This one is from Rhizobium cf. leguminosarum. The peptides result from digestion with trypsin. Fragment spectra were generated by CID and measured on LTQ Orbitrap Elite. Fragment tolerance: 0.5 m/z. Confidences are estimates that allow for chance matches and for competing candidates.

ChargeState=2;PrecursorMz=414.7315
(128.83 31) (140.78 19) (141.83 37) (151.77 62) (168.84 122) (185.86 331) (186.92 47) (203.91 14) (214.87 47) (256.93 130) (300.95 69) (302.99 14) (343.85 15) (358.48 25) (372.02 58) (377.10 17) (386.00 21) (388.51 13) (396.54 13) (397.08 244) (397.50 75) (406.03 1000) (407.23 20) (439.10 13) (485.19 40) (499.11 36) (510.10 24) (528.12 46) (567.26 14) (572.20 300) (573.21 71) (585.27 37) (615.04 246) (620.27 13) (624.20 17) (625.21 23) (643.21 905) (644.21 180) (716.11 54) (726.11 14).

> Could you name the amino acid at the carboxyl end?
Lysine (K).

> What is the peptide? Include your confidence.
GQASIAGPK - high, 99%

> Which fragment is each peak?
b(2)-NH3 (168.84); b(2) (185.86); b(3) (256.93); y(3) (300.95); y(4) (372.02); y(8)^2 (386.00); precursor-H2O^2 (406.03); b(5)-H2O (439.10); y(5) (485.19); b(6)-H2O (510.10); b(6) (528.12); y(6) (572.20); y(6)+i (573.21); b(7) (585.27); y(7)-H2O (625.21); y(7) (643.21); y(7)+i (644.21)